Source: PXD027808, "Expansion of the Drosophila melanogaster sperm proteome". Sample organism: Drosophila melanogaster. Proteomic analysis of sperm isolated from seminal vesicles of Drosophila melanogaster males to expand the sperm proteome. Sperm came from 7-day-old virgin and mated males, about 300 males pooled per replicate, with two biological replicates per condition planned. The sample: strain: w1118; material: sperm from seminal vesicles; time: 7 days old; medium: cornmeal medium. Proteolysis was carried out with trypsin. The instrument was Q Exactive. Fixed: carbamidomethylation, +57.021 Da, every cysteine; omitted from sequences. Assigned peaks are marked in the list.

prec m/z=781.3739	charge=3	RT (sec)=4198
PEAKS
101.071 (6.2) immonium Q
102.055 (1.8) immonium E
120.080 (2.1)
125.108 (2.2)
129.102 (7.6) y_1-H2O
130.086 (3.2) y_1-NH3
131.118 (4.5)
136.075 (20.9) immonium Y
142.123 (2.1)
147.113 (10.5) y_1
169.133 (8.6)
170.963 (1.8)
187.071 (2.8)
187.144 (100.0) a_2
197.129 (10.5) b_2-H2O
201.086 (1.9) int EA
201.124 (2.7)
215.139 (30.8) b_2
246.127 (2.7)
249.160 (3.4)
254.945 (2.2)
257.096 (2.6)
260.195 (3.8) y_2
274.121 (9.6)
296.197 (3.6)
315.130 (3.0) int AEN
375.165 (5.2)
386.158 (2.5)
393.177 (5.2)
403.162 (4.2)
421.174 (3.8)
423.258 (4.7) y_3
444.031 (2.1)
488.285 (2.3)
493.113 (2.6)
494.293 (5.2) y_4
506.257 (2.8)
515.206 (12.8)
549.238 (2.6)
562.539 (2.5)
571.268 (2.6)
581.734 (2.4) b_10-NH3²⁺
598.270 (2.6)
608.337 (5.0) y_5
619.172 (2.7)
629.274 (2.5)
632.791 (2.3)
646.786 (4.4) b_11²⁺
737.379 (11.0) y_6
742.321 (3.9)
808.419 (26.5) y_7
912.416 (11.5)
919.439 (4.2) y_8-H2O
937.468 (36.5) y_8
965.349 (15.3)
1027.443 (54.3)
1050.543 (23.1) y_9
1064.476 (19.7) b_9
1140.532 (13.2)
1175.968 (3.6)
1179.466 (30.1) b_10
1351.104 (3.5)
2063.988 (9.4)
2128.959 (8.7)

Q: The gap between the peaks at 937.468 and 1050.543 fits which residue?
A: Here the gap is 113.075, a match for leucine or isoleucine (L/I) with its residue mass of 113.084.

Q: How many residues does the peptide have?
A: Number of residues: 20.

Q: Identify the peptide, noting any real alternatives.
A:
  TIDDM[Oxidation]DKTQDLLEAENAYLK	99%

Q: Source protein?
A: MIP22547p1 (Ccy-RA, A0A0D4RRR4), residues 184 to 203 (other genes whose proteins hold it: 1).

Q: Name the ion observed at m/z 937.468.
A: m/z 937.468, ion y_8, the last 8 residues (EAENAYLK), charge 1+.

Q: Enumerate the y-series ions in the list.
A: y1, y2, y3, y4, y5, y6, y7, y8 and y9.